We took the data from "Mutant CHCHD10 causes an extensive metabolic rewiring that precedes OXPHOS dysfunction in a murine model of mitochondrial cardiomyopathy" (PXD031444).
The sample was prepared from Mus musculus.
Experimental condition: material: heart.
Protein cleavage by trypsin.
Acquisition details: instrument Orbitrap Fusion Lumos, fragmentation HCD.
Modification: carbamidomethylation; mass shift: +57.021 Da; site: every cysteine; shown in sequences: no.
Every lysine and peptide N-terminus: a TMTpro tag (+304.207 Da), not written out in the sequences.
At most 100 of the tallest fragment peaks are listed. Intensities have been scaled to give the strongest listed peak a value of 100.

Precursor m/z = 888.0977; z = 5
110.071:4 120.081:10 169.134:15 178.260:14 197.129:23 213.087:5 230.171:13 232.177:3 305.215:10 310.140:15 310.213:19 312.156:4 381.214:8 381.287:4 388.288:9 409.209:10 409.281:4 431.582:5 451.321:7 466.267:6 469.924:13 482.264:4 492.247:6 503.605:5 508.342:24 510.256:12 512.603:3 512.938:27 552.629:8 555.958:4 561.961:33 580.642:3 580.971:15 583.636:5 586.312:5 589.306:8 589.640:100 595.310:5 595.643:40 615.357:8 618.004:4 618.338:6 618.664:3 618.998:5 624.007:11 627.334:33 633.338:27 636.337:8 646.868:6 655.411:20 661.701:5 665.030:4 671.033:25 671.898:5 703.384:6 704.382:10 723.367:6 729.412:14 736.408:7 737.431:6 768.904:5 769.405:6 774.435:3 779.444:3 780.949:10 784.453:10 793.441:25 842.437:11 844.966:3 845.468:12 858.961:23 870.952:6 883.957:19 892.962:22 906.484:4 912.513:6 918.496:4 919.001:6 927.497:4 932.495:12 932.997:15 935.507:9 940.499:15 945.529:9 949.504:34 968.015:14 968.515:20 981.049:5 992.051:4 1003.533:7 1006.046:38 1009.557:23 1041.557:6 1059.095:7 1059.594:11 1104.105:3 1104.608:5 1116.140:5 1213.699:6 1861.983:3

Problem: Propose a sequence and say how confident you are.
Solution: AMESHKDEFTIIPVLVGALSESKEQEFGK 99%

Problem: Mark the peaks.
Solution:
imm(H) 110.071
imm(F) 120.081
internal PV-CO 169.134
internal PV 197.129
cleaved tag 305.215
internal IPV 310.213
internal PVLV 409.281
b6+++ 431.582
y1 451.321
b7+++ 469.924
y2 508.342
b8+++ 512.938
b9+++ 561.961
b10+++ 595.643
b11+++ 633.338
b3 636.337
b6++ 646.868
y3 655.411
b12+++ 671.033
b13+++ 703.384
b7++ 704.382
b4 723.367
b14+++ 736.408
y7++ 737.431
b8++ 768.904
b8++ isotope 769.405
y8++ 780.949
y4 784.453
b9++ 842.437
y9++ 845.468
b10-H2O++ 883.957
b10++ 892.962
y5 912.513
b11-H2O++ 940.499
y11++ 945.529
b11++ 949.504
y12++ 981.049
b12++ 1006.046
y13++ 1009.557
y6 1041.557
y14++ 1059.095
y14++ isotope 1059.594
b14++ 1104.105
b14++ isotope 1104.608
y17++ 1213.699